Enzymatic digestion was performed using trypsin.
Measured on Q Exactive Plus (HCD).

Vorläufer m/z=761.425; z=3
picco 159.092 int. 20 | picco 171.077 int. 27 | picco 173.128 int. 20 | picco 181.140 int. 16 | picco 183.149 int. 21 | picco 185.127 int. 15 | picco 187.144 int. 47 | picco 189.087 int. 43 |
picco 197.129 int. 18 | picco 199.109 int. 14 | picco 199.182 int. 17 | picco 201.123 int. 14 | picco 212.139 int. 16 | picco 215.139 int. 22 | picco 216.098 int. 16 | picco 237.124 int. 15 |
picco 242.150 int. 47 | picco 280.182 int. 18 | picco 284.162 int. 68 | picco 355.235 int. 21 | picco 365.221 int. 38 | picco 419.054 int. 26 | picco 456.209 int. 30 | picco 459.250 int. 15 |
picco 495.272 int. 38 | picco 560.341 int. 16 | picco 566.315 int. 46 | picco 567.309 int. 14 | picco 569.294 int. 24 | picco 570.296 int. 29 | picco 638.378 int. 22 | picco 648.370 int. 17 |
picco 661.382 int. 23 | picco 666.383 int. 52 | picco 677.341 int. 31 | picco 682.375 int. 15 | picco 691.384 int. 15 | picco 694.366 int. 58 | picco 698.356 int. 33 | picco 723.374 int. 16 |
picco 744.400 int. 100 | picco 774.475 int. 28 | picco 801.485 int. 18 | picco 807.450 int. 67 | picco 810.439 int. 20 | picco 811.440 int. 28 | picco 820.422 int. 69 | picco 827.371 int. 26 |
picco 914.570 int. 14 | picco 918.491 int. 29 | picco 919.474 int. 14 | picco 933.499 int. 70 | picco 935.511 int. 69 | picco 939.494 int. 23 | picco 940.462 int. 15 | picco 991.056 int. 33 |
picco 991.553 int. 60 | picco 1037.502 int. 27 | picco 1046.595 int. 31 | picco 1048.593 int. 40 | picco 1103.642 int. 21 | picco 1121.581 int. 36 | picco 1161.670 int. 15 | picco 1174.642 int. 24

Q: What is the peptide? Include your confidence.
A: TSLPPGLPTQELLQIQASQEK(+4) (prob. 99%)

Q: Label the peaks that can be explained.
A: 935.511 -> y(8); 284.162 -> b(3)-H2O; 807.450 -> y(7); 991.553 -> y(18)++ isotope; 694.366 -> y(6); 666.383 -> b(7); 242.150 -> internal-LQ; 566.315 -> y(5); 189.087 -> b(2); 1048.593 -> y(9); 365.221 -> internal-LPPG; 495.272 -> y(4); 1121.581 -> b(11); 991.056 -> y(18)++; 677.341 -> y(6)-NH3; 456.209 -> internal-PTQE; 918.491 -> y(8)-NH3; 171.077 -> b(2)-H2O; 569.294 -> internal-PTQEL; 355.235 -> internal-LLQ; 173.128 -> internal-SL-CO; 280.182 -> y(2); 648.370 -> b(7)-H2O; 216.098 -> internal-SQ; 1161.670 -> y(10); 459.250 -> y(8)-H2O++; 682.375 -> internal-PTQELL; 199.109 -> internal-PT; 201.123 -> internal-SL

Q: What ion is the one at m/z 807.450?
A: The peak at m/z 807.450 belongs to y(7), i.e. the last 7 residues (IQASQEK), charge 1+.

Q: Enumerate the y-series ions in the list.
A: y2, y4, y5, y6, y7, y8, y9, y10 and y18.

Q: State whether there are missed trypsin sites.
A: No missed sites.